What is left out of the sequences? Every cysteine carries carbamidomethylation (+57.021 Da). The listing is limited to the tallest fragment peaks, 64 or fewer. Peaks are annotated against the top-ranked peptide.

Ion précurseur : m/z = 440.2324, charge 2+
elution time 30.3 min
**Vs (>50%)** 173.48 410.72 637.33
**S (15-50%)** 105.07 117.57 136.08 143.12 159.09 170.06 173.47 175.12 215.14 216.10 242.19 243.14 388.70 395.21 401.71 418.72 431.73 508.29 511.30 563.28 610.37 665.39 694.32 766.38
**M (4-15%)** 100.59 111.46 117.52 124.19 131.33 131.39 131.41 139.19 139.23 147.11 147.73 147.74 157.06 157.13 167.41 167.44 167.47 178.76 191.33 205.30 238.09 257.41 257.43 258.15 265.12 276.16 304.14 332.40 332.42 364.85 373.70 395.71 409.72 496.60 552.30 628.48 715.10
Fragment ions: y1+ +R (175.12); y3+ +GY (395.21); y4+ +L (508.29); y5+ +E (637.33); y6+ +E (766.38); b2+ +LE (243.14); a2+ (215.14); immonium Y (136.08)
Best hit: LEELGYR
ID confidence: near certain
Formula: C39H62N10O13
Theoretical neutral mass: 878.4498 Da
Intensity explained: 21%
Bond coverage: 5 of 6
From protein: 2-isopropylmalate synthase (leuA, Q726X5)
Protein positions: 341-347
Order not shown by the fragments: G5-Y6

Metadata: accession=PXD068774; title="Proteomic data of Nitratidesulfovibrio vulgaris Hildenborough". The sample material stems from Nitratidesulfovibrio vulgaris str. Hildenborough. The sample: strain: Hildenborough DSM 644; material: whole cell pellet; treatment: no sulfamethoxazole; dose: 0 µM; medium: hydrogen, acetate, sulfate; time: day 31, late stationary phase; extract: tryptic digest of crude extract. The proteins were cleaved with trypsin. MS instrument: Orbitrap Fusion | fragmentation: HCD.